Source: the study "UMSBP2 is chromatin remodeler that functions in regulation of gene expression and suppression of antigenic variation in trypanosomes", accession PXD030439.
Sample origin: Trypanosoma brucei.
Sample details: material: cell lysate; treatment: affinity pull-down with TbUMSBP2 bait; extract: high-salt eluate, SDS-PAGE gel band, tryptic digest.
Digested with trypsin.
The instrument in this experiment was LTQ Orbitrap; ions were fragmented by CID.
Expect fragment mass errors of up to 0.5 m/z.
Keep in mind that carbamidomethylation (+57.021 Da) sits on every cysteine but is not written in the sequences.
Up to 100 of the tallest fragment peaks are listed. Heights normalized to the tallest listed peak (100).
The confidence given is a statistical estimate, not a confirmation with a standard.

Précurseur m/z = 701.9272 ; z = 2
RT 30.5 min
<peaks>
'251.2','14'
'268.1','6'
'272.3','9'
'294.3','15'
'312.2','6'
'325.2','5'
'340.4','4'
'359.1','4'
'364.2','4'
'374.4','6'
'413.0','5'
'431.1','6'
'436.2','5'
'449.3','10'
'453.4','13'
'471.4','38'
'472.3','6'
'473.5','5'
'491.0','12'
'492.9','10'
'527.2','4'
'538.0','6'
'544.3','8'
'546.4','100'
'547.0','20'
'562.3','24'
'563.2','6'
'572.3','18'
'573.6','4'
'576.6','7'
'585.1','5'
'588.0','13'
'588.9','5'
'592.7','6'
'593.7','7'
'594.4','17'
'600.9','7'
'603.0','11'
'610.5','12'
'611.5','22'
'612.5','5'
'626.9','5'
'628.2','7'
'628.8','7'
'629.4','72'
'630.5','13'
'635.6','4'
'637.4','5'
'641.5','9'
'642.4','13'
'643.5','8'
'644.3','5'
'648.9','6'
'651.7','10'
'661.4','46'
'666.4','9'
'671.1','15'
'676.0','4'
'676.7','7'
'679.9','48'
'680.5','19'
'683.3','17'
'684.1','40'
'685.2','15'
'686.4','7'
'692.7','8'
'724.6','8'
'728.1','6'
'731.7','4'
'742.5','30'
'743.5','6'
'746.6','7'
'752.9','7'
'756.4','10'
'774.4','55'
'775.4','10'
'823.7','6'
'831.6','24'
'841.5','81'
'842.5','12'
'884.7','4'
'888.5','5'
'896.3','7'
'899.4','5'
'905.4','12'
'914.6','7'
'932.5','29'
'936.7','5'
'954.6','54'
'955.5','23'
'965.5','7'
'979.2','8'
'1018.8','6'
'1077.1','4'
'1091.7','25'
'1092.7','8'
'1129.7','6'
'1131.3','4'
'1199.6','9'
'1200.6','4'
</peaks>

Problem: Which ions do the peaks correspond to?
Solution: y5 = 471.4, y6 = 572.3, y7 = 629.4, y8 = 742.5, y9 = 841.5, y10 = 954.6, y11 = 1091.7, y11++ = 546.4, y12++ = 603.0, y13++ = 651.7, b3 = 312.2, b4 = 449.3, b5 = 562.3, b6 = 661.4, b7 = 774.4, b8 = 831.6, b9 = 932.5, b12 = 1199.6, b3-H2O = 294.3, b4-H2O = 431.1, b5-H2O = 544.3, b7-H2O = 756.4, b9-H2O = 914.6, y5 M+1 = 472.3, b5 M+1 = 563.2, y7 M+1 = 630.5, y8 M+1 = 743.5, b7 M+1 = 775.4, y9 M+1 = 842.5, y10 M+1 = 955.5, y11 M+1 = 1092.7, b12 M+1 = 1200.6

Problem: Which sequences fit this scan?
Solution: TPIHIVIGTPGIGK
Estimated probability: 0.99

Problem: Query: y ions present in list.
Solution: y5, y6, y7, y8, y9, y10, y11, y12 and y13.

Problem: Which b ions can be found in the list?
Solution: b3, b4, b5, b6, b7, b8, b9 and b12.

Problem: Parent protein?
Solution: Retrotransposon hot spot (RHS) protein, putative (3B10.190, Q584M7), residues 315 to 328; the same sequence is also encoded elsewhere (other genes: 1).

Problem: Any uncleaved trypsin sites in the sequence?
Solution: No, none.